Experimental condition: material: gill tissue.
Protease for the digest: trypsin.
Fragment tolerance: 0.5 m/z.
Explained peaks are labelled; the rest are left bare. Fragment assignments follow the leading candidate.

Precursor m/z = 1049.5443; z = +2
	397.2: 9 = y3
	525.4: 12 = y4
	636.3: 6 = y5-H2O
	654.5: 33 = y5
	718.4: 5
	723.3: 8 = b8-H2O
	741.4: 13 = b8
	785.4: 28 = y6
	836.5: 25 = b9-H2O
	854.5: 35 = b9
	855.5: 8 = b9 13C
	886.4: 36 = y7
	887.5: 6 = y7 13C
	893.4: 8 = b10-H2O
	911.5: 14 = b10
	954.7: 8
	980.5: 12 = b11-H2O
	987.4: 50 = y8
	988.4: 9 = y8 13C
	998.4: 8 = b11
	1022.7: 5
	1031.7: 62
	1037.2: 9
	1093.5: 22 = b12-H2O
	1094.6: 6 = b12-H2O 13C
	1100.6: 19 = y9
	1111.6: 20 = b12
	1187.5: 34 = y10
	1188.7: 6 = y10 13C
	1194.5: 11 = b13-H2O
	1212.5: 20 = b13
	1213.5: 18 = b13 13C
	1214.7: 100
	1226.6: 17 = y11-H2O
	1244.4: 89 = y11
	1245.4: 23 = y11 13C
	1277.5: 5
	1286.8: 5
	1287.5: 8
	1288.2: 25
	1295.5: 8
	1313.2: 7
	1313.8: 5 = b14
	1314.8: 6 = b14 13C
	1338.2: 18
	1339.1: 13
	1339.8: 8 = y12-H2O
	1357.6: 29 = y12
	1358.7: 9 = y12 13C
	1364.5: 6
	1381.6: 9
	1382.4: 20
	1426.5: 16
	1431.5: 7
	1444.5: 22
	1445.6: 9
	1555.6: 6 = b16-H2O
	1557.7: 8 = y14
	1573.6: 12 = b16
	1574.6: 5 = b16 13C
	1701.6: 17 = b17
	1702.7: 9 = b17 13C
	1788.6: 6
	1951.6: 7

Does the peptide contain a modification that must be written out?
No, there is none to report.

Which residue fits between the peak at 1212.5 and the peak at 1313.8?
The gap amounts to 101.3; the matching residue is threonine (T) at residue mass 101.0.

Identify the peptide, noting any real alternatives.
GLLAGESLLGSLTTMEQSYK [99%]